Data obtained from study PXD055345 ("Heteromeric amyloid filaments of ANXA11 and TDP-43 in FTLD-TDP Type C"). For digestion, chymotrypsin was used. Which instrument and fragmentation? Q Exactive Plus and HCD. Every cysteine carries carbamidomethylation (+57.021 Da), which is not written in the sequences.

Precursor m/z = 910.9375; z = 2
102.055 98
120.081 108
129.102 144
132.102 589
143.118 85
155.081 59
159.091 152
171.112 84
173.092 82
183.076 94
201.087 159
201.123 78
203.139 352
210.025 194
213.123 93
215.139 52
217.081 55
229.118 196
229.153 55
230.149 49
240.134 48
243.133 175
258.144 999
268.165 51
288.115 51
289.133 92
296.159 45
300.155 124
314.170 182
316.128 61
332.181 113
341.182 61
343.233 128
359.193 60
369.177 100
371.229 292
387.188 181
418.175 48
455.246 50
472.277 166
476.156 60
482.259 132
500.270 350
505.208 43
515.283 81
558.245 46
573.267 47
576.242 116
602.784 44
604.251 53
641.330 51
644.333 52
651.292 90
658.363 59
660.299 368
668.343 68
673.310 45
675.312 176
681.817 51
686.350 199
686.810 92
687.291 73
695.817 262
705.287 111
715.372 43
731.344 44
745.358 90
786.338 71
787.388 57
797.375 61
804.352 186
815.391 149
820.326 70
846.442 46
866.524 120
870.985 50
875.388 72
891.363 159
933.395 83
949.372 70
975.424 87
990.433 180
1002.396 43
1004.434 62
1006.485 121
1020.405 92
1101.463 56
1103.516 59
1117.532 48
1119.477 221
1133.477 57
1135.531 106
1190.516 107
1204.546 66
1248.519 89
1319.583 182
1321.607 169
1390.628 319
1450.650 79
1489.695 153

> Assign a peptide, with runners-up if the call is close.
SGLLEWECKTDAVEAL
Assignment confidence: confident
Not ruled out: none in contention

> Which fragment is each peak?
{"imm(E)": 102.055, "y1": 132.102, "int(GL-CO)": 143.118, "imm(W)": 159.091, "int(GL)": 171.112, "int(EA-CO)": 173.092, "int(EA-H2O)": 183.076, "int(EA)": 201.087, "int(VE-CO)": 201.123, "y2": 203.139, "int(LE-CO)": 215.139, "int(TD)": 217.081, "int(VE)": 229.118, "a3": 230.149, "b3-H2O": 240.134, "int(LE)": 243.133, "b3": 258.144, "int(CK)": 289.133, "int(AVE)": 300.155, "y3-H2O": 314.170, "int(EW)": 316.128, "y3": 332.181, "a4": 343.233, "b4": 371.229, "int(TDAV)": 387.188, "int(ECK)": 418.175, "a5": 472.277, "int(WEC)": 476.156, "b5-H2O": 482.259, "b5": 500.270, "int(CKTD)": 505.208, "b10++": 602.784, "int(WECK)": 604.251, "b11-H2O++": 651.292, "b11++": 660.299, "b6-H2O": 668.343, "b6": 686.350, "b12-H2O++": 686.810, "b12++": 695.817, "b13++": 745.358, "b7-H2O": 797.375, "b7": 815.391, "b8": 975.424, "y9": 1006.485, "b9": 1103.516, "y10": 1135.531, "b11": 1319.583, "y11": 1321.607, "b12": 1390.628, "y12": 1450.650, "b13": 1489.695}

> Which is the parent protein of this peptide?
Heterogeneous nuclear ribonucleoprotein L-like (HNRNPLL, Q8WVV9), residues 498 to 513.

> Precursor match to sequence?
The deviation from the calculated m/z of 910.9404 is -3.2 ppm.

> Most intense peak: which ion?
The annotation at m/z 258.144 is b3, which stands for the first 3 residues (SGL), charge 1+.